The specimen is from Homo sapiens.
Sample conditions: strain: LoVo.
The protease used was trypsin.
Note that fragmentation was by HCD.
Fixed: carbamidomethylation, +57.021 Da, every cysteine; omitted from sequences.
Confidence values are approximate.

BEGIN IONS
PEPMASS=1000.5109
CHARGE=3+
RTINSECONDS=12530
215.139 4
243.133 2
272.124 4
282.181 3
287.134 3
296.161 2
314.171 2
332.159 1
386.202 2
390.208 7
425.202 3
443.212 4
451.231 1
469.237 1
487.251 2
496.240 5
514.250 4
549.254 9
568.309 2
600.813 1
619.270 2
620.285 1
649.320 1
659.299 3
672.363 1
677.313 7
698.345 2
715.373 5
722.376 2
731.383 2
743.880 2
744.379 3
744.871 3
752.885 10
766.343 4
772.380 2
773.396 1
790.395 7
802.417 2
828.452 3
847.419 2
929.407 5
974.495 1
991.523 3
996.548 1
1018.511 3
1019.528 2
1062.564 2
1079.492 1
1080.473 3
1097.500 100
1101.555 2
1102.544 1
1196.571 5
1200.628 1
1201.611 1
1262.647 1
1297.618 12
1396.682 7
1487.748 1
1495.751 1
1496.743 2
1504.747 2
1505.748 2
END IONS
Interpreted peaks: 390.21 = y3 | 766.34 = y6 | 929.41 = y7 | 1097.50 = y9 | 549.25 = y9++ | 1196.57 = y10 | 1297.62 = y11 | 1396.68 = y12 | 1495.75 = y13 | 243.13 = b2 | 314.17 = b3 | 443.21 = b4 | 514.25 = b5 | 677.31 = b6 | 790.40 = b7 | 847.42 = b8 | 1018.51 = b9 | 1504.75 = b14 | 752.89 = b14++ | 802.42 = b15++ | 1079.49 = y9-H2O | 1080.47 = y9-NH3 | 296.16 = b3-H2O | 425.20 = b4-H2O | 496.24 = b5-H2O | 659.30 = b6-H2O | 772.38 = b7-H2O | 1101.56 = b10-H2O | 1102.54 = b10-NH3 | 1200.63 = b11-H2O | 1201.61 = b11-NH3 | 600.81 = b11-H2O++ | 743.88 = b14-H2O++ | 991.52 = b19-H2O++ | 215.14 = a2 | 649.32 = a6 | 272.12 = internal AEA | 287.13 = internal TNA | 332.16 = internal PAY | 386.20 = internal VTNA | 744.38 = b14-H2O++ M+1 | 1496.74 = y13 M+1 | 1505.75 = b14 M+1
Ranked matches:
1) EIAEAYLGK[+43.0058]TVTNAVVTVPAYFNDSQR: 99%
Modified residues: carbamylation on K9
Formula: C133H207N35O44
Matched intensity: 86%
Species: Homo sapiens
Stretches of unproven order: E1-I2, T10-A14, P19-A20, F22-D24, S25-R27